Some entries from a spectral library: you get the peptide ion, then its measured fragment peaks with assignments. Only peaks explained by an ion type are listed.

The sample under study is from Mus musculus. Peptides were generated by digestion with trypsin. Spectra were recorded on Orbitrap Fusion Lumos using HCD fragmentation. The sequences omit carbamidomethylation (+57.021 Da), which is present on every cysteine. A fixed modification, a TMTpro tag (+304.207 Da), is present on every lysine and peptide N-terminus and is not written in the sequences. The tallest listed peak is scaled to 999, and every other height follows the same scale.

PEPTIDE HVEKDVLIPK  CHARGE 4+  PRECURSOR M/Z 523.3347
221.641 46 b1++
271.175 31 b2++
274.690 189 y2++
305.215 39 cleaved tag
335.696 66 b3++
368.234 68 b4+++
406.577 999 b5+++
414.279 16 a1
439.600 278 b6+++
442.274 140 b1
451.321 143 y1
477.295 52 b7+++
541.343 19 b2
548.374 595 y2
551.849 12 b4++
609.362 171 b5++
658.896 155 b6++
661.459 23 y3
677.380 38 int. EKD
715.438 154 b7++
771.982 15 b8++
776.449 24 int. VEKD
Estimated probability: 0.99

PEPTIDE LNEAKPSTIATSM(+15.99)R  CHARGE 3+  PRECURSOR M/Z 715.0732
175.119 78 y1
305.214 83 cleaved tag
390.304 42 a1
418.298 82 b1
517.273 25 y5-CH4SO
532.342 30 b2
582.866 243 b5++
661.384 51 b3
674.403 25 y10-CH4SO++
674.904 27 b7++
693.740 999 precursor-CH4SO+++
706.404 37 y10++
709.069 40 precursor-H2O+++
725.433 47 b8++
732.424 51 b4
781.974 46 b9++
817.492 47 b10++
868.013 22 b11++
915.491 259 y9-CH4SO
976.044 46 b13-H2O++
979.483 73 y9
1164.719 22 b5
Estimated probability: 0.99

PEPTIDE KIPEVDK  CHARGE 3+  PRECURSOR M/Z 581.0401
305.215 193 cleaved tag
369.262 509 b1++
425.804 551 b2++
451.320 452 y1
538.852 202 b4++
566.347 203 y2
588.386 79 b5++
645.900 196 b6++
665.417 226 y3
737.518 150 b1
850.600 130 b2
891.512 999 y5
986.593 67 y6-H2O
1004.591 562 y6
Estimated probability: 0.98

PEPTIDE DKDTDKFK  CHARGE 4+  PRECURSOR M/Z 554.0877
305.214 773 cleaved tag
420.241 810 b1
451.320 966 y1
484.289 999 b3++
515.850 939 y3++
549.586 217 precursor-H2O++++
592.327 883 b5++
598.390 332 y2
598.703 297 y7+++
623.888 618 y5++
695.410 317 int. DKF
967.561 376 b3
1183.650 204 b5
Estimated probability: 0.99

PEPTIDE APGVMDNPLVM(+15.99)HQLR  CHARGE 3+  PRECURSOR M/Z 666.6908
104.053 211 imm. M
110.071 36 imm. H
155.081 37 int. PG
175.119 159 y1
183.149 140 int. PL-CO
211.144 109 int. PL
230.077 36 int. DN
247.075 119 int. MD
254.150 60 int. PGV
288.203 67 y2
305.215 88 cleaved tag
348.257 104 a1
361.118 77 int. MDN
376.252 906 b1
400.216 42 y6++
416.262 102 y3
473.284 91 y8-CH4SO++
500.218 125 int. PGVMD
505.285 198 y8++
530.327 638 b3
553.322 265 y4
601.400 213 a4
614.262 77 int. PGVMDN
629.395 999 b4
636.359 353 y5-CH4SO
700.357 194 y5
735.427 449 y6-CH4SO
760.437 130 b5
799.425 241 y6
848.512 172 y7-CH4SO
855.944 42 b13++
875.463 218 b6
912.512 113 y7
945.565 382 y8-CH4SO
972.479 59 b7-NH3
989.506 329 b7
1009.563 180 y8
1059.607 76 y9-CH4SO
1174.635 80 y10-CH4SO
Estimated probability: 0.99